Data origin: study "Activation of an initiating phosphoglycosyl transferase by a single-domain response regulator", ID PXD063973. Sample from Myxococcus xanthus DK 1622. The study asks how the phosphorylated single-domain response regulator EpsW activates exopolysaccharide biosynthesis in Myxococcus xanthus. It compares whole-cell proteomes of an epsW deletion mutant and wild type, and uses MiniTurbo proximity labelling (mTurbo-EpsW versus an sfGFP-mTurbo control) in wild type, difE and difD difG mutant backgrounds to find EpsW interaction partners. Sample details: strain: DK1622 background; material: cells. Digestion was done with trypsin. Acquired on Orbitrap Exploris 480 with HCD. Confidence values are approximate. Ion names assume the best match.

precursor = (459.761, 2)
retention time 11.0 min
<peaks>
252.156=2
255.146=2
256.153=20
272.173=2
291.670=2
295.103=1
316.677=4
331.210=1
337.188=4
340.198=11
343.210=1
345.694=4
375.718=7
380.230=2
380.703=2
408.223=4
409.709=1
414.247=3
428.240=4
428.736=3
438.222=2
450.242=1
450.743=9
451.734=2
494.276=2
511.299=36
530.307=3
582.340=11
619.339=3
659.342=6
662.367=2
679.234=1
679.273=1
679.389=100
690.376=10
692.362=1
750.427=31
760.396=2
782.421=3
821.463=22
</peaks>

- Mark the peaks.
  272.173 [y(2)], 343.210 [y(3)], 414.247 [y(4)], 511.299 [y(5)], 256.153 [y(5) 2+], 582.340 [y(6)], 291.670 [y(6) 2+], 679.389 [y(7)], 340.198 [y(7) 2+], 750.427 [y(8)], 375.718 [y(8) 2+], 821.463 [y(9)], 337.188 [b(4)], 408.223 [b(5)], 255.146 [y(2)-NH3], 494.276 [y(5)-NH3], 662.367 [y(7)-NH3], 380.230 [a(5)]

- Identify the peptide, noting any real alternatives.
  1. PAAPAPAAPR (confidence 99%)

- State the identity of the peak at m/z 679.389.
  That peak, m/z 679.389, is y(7): the last 7 residues (PAPAAPR), charge 1+.

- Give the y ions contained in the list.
  y2, y3, y4, y5, y6, y7, y8 and y9.

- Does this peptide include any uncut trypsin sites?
  No missed cleavages.